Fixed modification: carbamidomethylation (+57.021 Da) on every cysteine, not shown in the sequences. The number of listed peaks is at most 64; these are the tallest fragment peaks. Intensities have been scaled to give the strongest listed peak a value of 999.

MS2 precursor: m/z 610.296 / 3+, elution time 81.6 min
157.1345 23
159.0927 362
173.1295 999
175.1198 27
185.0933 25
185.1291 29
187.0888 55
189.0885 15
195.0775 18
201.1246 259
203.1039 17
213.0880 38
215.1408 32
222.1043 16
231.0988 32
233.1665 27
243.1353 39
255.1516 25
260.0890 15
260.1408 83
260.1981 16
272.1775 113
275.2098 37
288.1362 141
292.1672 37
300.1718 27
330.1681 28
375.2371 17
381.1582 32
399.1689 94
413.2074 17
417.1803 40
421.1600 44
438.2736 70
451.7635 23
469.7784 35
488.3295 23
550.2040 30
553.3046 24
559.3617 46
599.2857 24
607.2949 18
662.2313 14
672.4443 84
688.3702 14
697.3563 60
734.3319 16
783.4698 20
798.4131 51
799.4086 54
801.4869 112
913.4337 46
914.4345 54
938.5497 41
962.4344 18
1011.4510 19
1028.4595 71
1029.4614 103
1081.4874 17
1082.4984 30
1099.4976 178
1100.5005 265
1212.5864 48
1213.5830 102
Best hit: SLETWIADDTSGDYKK [very strong, 99%]
PTMs: none
Chemical formula: C80H121N19O30
Calculated monoisotopic mass: 1827.8527 Da
Share of listed intensity explained: 68%
Bond coverage: 10 of 15
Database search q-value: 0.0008
Observed mass: 1827.866 Da
Residues whose order the peaks leave open: S1-L2, T4-W5, D9-T10, S11-G12
What each peak is:
mz,ion
275.2098,y2
438.2736,y3
553.3046,y4
697.3563,y6
913.4337,y8
1028.4595,y9
1099.4976,y10
1212.5864,y11
201.1246,b2
330.1681,b3
1081.4874,y10-H2O
413.2074,b4-H2O
599.2857,b5-H2O
173.1295,a2
157.1345,int IA-CO
185.1291,int IA
189.0885,int TS
203.1039,int ET-CO
213.0880,int ET-H2O
215.1408,int LE-CO
231.0988,int ET
243.1353,int LE
260.0890,int SGD
260.1408,int TW-CO
272.1775,int WI-CO
288.1362,int TW
292.1672,int YK
300.1718,int WI
399.1689,int ETW-H2O
417.1803,int ETW
159.0927,immonium W
914.4345,y8 iso1

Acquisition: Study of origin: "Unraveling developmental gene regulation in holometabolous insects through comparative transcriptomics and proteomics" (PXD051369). The sample is from Bombyx mori. The digestion used trypsin. MS instrument: Orbitrap Exploris 480 | fragmentation: HCD.